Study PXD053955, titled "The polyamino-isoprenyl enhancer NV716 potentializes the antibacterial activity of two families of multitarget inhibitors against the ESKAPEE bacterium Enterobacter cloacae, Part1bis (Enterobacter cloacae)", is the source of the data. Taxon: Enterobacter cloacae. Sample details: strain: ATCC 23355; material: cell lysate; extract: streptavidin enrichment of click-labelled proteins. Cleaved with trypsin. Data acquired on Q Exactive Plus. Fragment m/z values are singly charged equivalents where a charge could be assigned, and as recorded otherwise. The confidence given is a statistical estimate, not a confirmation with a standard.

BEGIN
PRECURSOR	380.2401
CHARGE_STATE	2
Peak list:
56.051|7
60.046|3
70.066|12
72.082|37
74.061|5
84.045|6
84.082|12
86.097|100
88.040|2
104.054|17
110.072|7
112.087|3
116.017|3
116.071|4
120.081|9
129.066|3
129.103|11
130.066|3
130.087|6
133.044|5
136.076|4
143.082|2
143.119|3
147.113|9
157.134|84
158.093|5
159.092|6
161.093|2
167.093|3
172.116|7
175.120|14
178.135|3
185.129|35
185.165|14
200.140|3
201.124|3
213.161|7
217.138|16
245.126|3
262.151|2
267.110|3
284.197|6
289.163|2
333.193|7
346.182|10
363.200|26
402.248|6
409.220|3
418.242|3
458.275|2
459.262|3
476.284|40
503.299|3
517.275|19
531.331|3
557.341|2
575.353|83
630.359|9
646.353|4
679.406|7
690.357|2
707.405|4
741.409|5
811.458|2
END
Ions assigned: 60.046: immonium S, 72.082: immonium V, 74.061: immonium T, 86.097: immonium L/I, 112.087: immonium R-NH3, 157.134: a2, 158.093: y1-NH3, 175.120: y1, 185.129: b2, 185.165: internal IV-CO, 213.161: internal IV, 245.126: y2-NH3, 262.151: y2, 284.197: b3, 363.200: y3, 458.275: y4-H2O, 459.262: y4-NH3, 476.284: y4, 557.341: y5-H2O, 575.353: y5
Rank 1: AIVLTSR
P(correct): 0.99
Modifications: none | Molecular formula: C33H62N10O10 | Intensity explained: 65% | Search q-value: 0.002 | Species: Enterobacter cloacae | Order not fixed by the main ion series: A1-I2